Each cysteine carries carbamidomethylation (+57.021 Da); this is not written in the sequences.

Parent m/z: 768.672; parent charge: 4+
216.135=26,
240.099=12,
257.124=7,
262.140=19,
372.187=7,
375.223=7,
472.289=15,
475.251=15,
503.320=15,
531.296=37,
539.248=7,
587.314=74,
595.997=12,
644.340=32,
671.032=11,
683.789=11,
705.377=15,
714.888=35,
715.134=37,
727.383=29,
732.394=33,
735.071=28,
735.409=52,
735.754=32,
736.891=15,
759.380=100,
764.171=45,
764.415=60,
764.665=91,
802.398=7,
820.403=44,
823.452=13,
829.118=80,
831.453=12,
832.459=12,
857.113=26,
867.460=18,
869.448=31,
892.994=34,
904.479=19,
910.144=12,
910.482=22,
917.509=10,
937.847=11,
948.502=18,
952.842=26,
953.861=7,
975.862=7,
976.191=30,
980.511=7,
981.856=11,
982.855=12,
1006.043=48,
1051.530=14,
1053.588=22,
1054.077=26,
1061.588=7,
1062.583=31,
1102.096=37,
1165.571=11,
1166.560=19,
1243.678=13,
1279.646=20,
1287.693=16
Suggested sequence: SKKQDPNAPPQNRIPLPELKDSDKLDK 99%
Elemental formula: C133H223N39O44
Monoisotopic mass: 3070.6411 Da
Matched intensity: 69%
Source protein: Transcription initiation factor TFIID subunit 5 (TAF5, Q15542)
Species: Homo sapiens
Observed mass: 3070.659 Da
Ion assignments: 764.665 [p-NH3^4+i]; 829.118 [y22^3]; 587.314 [b5]; 764.415 [p-NH3^4]; 735.409 [y19^3+i]; 1006.043 [b18^2]; 764.171 [p-H2O^4]; 820.403 [y7]; 531.296 [y9^2]; 1102.096 [y19^2]; 715.134 [y25^4+i]; 714.888 [y25^4]; 892.994 [b16^2]; 644.340 [y11^2]; 869.448 [b8]; 1062.583 [b19^2]; 735.071 [y19^3]; 1054.077 [b19-NH3^2]; 216.135 [b2]; 952.842 [y25^3]; 857.113 [b23^3]; 910.482 [y24^3+i]; 1053.588 [y18^2]; 262.140 [y2]; 867.460 [y23^3]; 948.502 [y8]; 1287.693 [y11]; 472.289 [b4]; 503.320 [y4]; 705.377 [y6]; 910.144 [y24^3]; 671.032 [b18^3]; 372.187 [KQD internal]; 375.223 [y3]; 975.862 [b26^3]; 1061.588 [y9]; 802.398 [y7-H2O]

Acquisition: The sample is from Homo sapiens. The sample: strain: HEK293T; material: cells. enzyme=trypsin. Fragmentation used: HCD.